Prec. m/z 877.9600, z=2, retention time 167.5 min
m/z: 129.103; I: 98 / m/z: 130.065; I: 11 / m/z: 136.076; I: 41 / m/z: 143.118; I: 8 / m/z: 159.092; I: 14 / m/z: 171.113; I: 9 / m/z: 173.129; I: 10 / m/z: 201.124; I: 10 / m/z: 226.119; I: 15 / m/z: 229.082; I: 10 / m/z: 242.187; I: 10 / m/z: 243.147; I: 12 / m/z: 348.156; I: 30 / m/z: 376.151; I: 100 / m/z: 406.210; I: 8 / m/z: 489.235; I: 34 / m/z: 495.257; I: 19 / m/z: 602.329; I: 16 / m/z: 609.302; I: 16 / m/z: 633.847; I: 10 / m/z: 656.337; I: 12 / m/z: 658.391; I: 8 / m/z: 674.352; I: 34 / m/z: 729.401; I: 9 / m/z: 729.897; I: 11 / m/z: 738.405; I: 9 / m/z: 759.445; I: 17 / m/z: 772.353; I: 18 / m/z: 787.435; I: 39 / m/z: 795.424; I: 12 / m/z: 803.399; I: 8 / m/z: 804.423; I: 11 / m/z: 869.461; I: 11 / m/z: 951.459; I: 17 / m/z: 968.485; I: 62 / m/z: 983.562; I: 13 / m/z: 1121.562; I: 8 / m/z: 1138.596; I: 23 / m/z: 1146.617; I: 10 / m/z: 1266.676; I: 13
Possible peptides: {"[+42.0106]-ADFLKGLPVYNKSNF": "99%"}
Theoretical neutral mass: 1753.9039 Da; Share of listed intensity explained: 76%; Cleavages seen: 11 of 14; Protein match: DET1- and DDB1-associated protein 1 (DDA1, Q9BW61); Residues: 2-16
Marked peaks: 136.076 imm(Y), 143.118 GL-CO internal, 171.113 GL internal, 229.082 b2, 242.187 LK internal, 243.147 NK internal, 348.156 a3, 376.151 b3, 406.210 YNK internal, 489.235 b4, 495.257 y4, 602.329 PVYNK internal, 609.302 y5, 633.847 y11 2+, 656.337 b6-H2O, 674.352 b6, 729.401 b13-H2O 2+, 729.897 b13-NH3 2+, 738.405 b13 2+, 759.445 a7, 772.353 y6, 787.435 b7, 795.424 b14 2+, 951.459 y8-NH3, 968.485 y8, 983.562 b9, 1121.562 y10-NH3, 1138.596 y10, 1146.617 b10, 1266.676 y11

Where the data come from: This one is from Homo sapiens. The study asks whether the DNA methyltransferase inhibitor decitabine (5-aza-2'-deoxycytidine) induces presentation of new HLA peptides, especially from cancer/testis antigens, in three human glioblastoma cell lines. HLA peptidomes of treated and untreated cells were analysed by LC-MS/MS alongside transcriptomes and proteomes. Sample details: material: glioblastoma cell line cells. Fragmentation was done with HCD.